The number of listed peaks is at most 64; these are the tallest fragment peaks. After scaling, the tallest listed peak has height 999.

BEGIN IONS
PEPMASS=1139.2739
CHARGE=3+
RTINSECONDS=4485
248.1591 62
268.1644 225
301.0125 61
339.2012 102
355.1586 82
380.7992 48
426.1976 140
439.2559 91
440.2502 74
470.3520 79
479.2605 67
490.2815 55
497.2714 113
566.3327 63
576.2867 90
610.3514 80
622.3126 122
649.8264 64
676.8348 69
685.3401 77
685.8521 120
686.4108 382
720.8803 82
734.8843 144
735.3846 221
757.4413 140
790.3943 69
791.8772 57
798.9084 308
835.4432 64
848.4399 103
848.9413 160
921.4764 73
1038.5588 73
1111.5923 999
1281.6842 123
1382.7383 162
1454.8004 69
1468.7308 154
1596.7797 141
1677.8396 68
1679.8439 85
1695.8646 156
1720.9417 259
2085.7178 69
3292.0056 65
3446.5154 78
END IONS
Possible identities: {"KVEITSQNHNFAVQVPAVATGIPEQAPVIETK": "good, 90%"}
Modified residues: none; Formula: C152H247N41O48; Calculated monoisotopic mass: 3414.8147 Da; Mass error: -4.3 ppm; Matched intensity: 80%; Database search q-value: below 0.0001; Organism: Nitrospira moscoviensis; Measured neutral mass: 3414.800 Da; Stretches of unproven order: K1-N10, P16-A19, G21-I22, P23-Q25, P27-V28, I29-E30, T31-K32
Labelled peaks:
m/z 248.1591: y2
m/z 490.2815: y4
m/z 686.4108: y6
m/z 757.4413: y7
m/z 1111.5923: y10
m/z 1281.6842: y12
m/z 1382.7383: y13
m/z 1720.9417: y17
m/z 576.2867: b10²⁺
m/z 649.8264: b11²⁺
m/z 685.3401: b12²⁺
m/z 1468.7308: b13
m/z 734.8843: b13²⁺
m/z 1596.7797: b14
m/z 798.9084: b14²⁺
m/z 1695.8646: b15
m/z 848.4399: b15²⁺
m/z 339.2012: b3-H2O
m/z 676.8348: b12-NH3²⁺
m/z 790.3943: b14-NH3²⁺
m/z 1677.8396: b15-H2O
m/z 268.1644: int(VPA)
m/z 355.1586: int(PEQ)
m/z 426.1976: int(PEQA)
m/z 439.2559: int(PVIE)
m/z 440.2502: int(PAVAT)
m/z 497.2714: int(PAVATG)
m/z 622.3126: int(PEQAPV)
m/z 735.3846: b13²⁺ M+1
m/z 848.9413: b15²⁺ M+1

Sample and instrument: Sampled organism(s): Nitrospira moscoviensis. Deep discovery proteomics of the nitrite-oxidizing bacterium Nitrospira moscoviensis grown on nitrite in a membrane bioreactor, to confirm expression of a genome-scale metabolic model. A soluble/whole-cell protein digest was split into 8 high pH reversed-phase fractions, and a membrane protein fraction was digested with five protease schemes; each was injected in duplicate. Sample details: run type: fraction series; strain: M-1; genome: NZ_CP011801.1; material: cells; medium: NOB mineral salts medium with nitrite; setting: membrane bioreactor, steady state; extract: soluble protein fraction, high pH reversed-phase fractionated; fraction: high pH fraction 6. The protein sample was treated with trypsin for digestion. Tandem mass spectra were obtained on Q Exactive.